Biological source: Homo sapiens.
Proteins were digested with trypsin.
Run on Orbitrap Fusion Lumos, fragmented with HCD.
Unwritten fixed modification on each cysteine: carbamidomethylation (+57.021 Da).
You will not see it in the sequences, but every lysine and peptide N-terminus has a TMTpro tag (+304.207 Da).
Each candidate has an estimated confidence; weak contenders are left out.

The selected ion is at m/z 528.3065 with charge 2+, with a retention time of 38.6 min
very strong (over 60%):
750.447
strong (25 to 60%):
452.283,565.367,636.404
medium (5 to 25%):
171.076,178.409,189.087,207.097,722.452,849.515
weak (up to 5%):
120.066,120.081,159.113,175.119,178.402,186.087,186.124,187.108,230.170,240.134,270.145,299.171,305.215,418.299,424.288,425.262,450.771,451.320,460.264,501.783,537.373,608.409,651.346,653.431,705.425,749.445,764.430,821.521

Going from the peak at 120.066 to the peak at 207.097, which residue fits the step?
Taking the difference yields 87.031, in agreement with serine (S), residue mass 87.032.

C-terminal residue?
Threonine (T)

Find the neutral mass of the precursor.
Evaluating 2 × (m/z − 1.00728) gives 1054.598 Da.

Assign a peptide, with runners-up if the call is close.
FLANVST (confidence 0.99)

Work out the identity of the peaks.
y_1 120.066, imm. F 120.081, VS-CO internal 159.113, AN internal 186.087, VS internal 187.108, y_2-H2O 189.087, y_2 207.097, LAN internal 299.171, intact tag 305.215, a_1 424.288, b_1 452.283, a_2 537.373, b_2 565.367, a_3 608.409, b_3 636.404, a_4 722.452, b_4 750.447, a_5 821.521, b_5 849.515

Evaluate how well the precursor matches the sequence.
theoretical_mz=528.3065; error=+0.1 ppm.

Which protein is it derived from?
Rho GTPase-activating protein 21 (ARHGAP21, Q5T5U3), residues 1576 to 1582; the same sequence is also encoded elsewhere (other genes: 1).